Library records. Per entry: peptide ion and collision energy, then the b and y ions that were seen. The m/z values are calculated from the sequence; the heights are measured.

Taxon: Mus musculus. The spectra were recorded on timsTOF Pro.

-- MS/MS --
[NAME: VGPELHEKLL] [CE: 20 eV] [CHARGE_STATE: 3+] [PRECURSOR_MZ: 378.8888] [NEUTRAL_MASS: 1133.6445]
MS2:
441.258  434 [y7++]
489.785  923 [y8++]
502.282  364 [b9++]
502.324  350 [y4]
518.295  1000 [y9++]
633.336  476 [b6]
639.382  587 [y5]
752.466  70 [y6]
881.509  287 [y7]

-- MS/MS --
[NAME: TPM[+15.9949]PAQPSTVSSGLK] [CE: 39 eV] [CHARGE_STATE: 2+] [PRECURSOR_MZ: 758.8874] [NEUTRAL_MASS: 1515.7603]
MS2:
346.143  694 [b3]
404.250  694 [y4]
491.282  796 [y5]
514.233  694 [b5]
590.351  531 [y6]
642.292  898 [b6]
691.398  459 [y7]
778.430  377 [y8]
875.483  1000 [y9]
927.424  663 [b9]
1003.542  214 [y10]
1026.492  388 [b10]
1074.579  398 [y11]

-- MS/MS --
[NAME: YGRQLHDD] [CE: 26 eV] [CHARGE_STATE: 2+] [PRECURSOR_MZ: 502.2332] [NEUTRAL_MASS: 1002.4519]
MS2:
377.193  208 [b3]
386.131  931 [y3]
499.215  446 [y4]
505.252  376 [b4]
618.336  1000 [b5]
627.273  456 [y5]
755.395  901 [b6]
840.396  366 [y7]

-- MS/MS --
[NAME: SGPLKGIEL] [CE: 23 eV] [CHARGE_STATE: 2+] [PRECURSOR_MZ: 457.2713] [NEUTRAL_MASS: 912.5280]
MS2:
355.198  129 [b4]
374.229  197 [y3]
431.250  77 [y4]
483.293  131 [b5]
540.314  342 [b6]
559.345  191 [y5]
653.398  690 [b7]
672.429  256 [y6]
769.482  320 [y7]
782.441  1000 [b8]
826.503  89 [y8]

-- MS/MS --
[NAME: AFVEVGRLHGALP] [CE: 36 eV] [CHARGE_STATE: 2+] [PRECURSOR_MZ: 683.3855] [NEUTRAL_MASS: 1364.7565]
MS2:
318.181  735 [b3]
447.224  794 [b4]
546.292  544 [b5]
759.415  515 [b7]
763.457  647 [y7]
820.479  1000 [y8]
872.499  353 [b8]
919.547  706 [y9]
1009.558  853 [b9]
1048.590  353 [y10]
1066.579  471 [b10]

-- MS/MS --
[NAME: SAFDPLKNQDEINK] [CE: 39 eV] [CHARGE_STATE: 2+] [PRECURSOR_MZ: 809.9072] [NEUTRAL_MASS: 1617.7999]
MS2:
306.145  660 [b3]
374.240  904 [y3]
421.172  925 [b4]
503.282  266 [y4]
518.225  702 [b5]
618.309  575 [y5]
631.309  96 [b6]
746.368  553 [y6]
759.404  1000 [b7]
860.411  575 [y7]
988.506  96 [y8]
1001.505  117 [b9]

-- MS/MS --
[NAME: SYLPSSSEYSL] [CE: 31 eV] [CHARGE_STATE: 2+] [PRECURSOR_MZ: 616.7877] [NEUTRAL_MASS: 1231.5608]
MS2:
364.187  680 [b3]
382.197  936 [y3]
461.239  615 [b4]
635.304  1000 [b6]
685.304  808 [y6]
722.336  115 [b7]
772.336  615 [y7]
851.378  936 [b8]
869.389  654 [y8]
982.473  282 [y9]
1014.441  372 [b9]

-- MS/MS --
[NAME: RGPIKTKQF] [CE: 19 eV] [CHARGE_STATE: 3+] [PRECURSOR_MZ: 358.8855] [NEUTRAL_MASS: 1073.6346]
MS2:
311.183  257 [b3]
326.195  383 [y5++]
391.256  571 [b7++]
422.240  354 [y3]
424.267  834 [b4]
455.285  57 [b8++]
523.287  1000 [y4]
552.362  566 [b5]
651.382  411 [y5]
653.409  320 [b6]
764.466  446 [y6]
918.541  246 [y8]

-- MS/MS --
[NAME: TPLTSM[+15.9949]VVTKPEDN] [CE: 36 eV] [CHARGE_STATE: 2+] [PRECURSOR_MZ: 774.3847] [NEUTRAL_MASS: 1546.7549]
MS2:
312.192  262 [b3]
413.239  430 [b4]
474.183  559 [y4]
500.271  296 [b5]
602.278  1000 [y5]
647.307  625 [b6]
703.326  776 [y6]
746.375  625 [b7]
802.394  458 [y7]
845.444  257 [b8]
901.463  542 [y8]
946.491  542 [b9]
1048.498  235 [y9]
1074.586  318 [b10]

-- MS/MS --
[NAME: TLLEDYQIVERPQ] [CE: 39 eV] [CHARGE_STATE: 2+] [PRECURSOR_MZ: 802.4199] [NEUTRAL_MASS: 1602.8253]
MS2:
328.223  611 [b3]
400.230  750 [y3]
457.266  667 [b4]
529.273  625 [y4]
572.293  569 [b5]
628.341  917 [y5]
735.356  639 [b6]
741.425  1000 [y6]
863.415  681 [b7]
869.484  625 [y7]
976.499  653 [b8]
1032.547  736 [y8]

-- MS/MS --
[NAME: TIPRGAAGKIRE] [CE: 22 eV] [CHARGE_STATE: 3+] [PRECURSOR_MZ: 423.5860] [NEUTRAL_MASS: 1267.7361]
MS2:
304.162  38 [y2]
337.203  83 [y6++]
417.246  78 [y3]
479.283  81 [y9++]
525.314  49 [b5]
527.809  1000 [y10++]
545.341  44 [y4]
584.352  130 [y11++]
596.352  60 [b6]
602.362  70 [y5]
667.389  33 [b7]
673.399  98 [y6]
724.410  33 [b8]
801.458  46 [y8]

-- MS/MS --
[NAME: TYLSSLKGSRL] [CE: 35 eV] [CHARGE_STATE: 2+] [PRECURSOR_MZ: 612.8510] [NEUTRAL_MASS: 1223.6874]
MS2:
375.235  134 [y3]
378.202  304 [b3]
432.257  524 [y4]
465.234  244 [b4]
552.266  21 [b5]
560.352  562 [y5]
665.350  76 [b6]
673.436  293 [y6]
760.468  488 [y7]
793.445  98 [b7]
847.500  1000 [y8]
850.467  47 [b8]
960.584  495 [y9]

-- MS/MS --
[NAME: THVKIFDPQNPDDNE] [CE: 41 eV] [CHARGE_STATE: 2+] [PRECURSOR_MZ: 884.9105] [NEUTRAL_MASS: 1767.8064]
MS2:
338.182  667 [b3]
377.130  391 [y3]
492.157  594 [y4]
589.210  145 [y5]
703.253  1000 [y6]
726.430  304 [b6]
841.457  609 [b7]
928.364  826 [y8]
938.509  348 [b8]
1043.391  348 [y9]